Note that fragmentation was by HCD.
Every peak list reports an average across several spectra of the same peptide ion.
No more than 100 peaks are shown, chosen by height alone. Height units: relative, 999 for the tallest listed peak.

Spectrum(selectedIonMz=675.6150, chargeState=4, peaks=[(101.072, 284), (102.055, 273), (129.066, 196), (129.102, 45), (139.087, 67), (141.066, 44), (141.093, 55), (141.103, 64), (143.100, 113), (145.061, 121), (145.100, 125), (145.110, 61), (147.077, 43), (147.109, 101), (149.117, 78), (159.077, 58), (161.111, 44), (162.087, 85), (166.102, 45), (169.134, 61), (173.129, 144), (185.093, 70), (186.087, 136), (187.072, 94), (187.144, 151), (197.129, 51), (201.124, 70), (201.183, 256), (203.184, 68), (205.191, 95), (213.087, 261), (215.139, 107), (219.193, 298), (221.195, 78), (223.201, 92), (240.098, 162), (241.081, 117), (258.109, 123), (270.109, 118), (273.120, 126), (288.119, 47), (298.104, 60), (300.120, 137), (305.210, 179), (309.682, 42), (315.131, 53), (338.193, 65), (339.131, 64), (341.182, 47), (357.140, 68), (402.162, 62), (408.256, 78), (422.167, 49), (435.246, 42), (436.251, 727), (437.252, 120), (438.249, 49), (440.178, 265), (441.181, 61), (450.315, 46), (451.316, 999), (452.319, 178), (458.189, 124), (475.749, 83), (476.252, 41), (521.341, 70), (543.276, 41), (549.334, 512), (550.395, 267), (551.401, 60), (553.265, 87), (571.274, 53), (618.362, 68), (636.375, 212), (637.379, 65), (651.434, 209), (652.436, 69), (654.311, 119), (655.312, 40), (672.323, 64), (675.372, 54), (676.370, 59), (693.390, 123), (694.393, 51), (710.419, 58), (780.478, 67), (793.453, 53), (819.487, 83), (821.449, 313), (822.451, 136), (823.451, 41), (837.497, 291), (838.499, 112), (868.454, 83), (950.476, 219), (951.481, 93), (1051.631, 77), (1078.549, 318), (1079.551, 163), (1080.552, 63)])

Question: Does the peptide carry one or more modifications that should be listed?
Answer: Yes, record an iTRAQ 8-plex tag on the N-terminus and an iTRAQ 8-plex tag on K20.

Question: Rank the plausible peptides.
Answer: (itraq8)-MISGQEQPDSGTITLGETVK(itraq8)
Confidence: confident

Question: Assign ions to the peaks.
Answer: y1 +K(itraq8) = 451.316; y2 +V = 550.395; y3 +T = 651.434; y4 +E = 780.478; y5 +G = 837.497; y7 +TL = 1051.631; b1 +(itraq8)-M = 436.251; b2 +I = 549.334; b3 +S = 636.375; b4 +G = 693.390; b5 +Q = 821.449; b6 +E = 950.476; b7 +Q = 1078.549; y5-H2O = 819.487; b3-H2O = 618.362; a1 = 408.256; a2 = 521.341; a5 = 793.453; int. GET-H2O = 270.109; int. SGQ = 273.120; int. GET = 288.119; int. PDS = 300.120; int. GQE = 315.131; int. PDSG = 357.140; int. SGQE = 402.162; int. PDSGT = 458.189; int. PDSGTI = 571.274; immonium Q = 101.072; immonium E = 102.055; intact tag = 305.210; b1+i = 437.252; b1+2i = 438.249; y1+i = 452.319; y2+i = 551.401; b3+i = 637.379; y3+i = 652.436; b4+i = 694.393; b5+i = 822.451; b5+2i = 823.451; y5+i = 838.499; b6+i = 951.481; b7+i = 1079.551; b7+2i = 1080.552

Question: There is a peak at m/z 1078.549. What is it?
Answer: Ion b7 is the peak at m/z 1078.549: the first 7 residues (MISGQEQ), charge 1+.

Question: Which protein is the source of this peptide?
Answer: Energy-dependent translational throttle protein EttA (ettA, P0A9W3), residues 368 to 387.